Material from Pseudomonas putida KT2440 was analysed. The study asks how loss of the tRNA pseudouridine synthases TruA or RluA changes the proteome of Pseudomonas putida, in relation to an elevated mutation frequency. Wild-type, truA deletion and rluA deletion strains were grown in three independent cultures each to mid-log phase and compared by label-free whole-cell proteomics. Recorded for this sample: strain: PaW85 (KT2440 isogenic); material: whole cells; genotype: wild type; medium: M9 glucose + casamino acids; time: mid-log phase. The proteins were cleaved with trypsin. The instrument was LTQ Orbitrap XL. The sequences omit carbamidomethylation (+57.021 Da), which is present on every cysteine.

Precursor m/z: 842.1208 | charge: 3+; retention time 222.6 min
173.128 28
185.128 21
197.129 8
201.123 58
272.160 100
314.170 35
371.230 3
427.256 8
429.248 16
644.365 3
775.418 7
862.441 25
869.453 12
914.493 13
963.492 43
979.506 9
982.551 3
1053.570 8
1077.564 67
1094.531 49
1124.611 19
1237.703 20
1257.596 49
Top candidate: SIAVPVYDASGQVLAALNVSTHVGR, probable
Modifications: none
Calculated monoisotopic mass: 2523.3445 Da
Explained intensity: 60%
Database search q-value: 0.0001
Protein: Transcription regulatory protein (Pca regulon) (pcaR, Q88N41)
Position in protein: 240-264
Organism: Pseudomonas putida
Order not fixed by the main ion series: S1-I2, P5-V6, Y7-V13, N18-R25
Labelled peaks:
m/z 173.128: a2
m/z 185.128: int. IA
m/z 197.129: int. VP
m/z 201.123: b2
m/z 272.160: b3
m/z 371.230: b4
m/z 775.418: y23^3
m/z 869.453: y8
m/z 979.506: y19^2
m/z 982.551: y9
m/z 1053.570: y10
m/z 1077.564: y21^2
m/z 1124.611: y11
m/z 1237.703: y12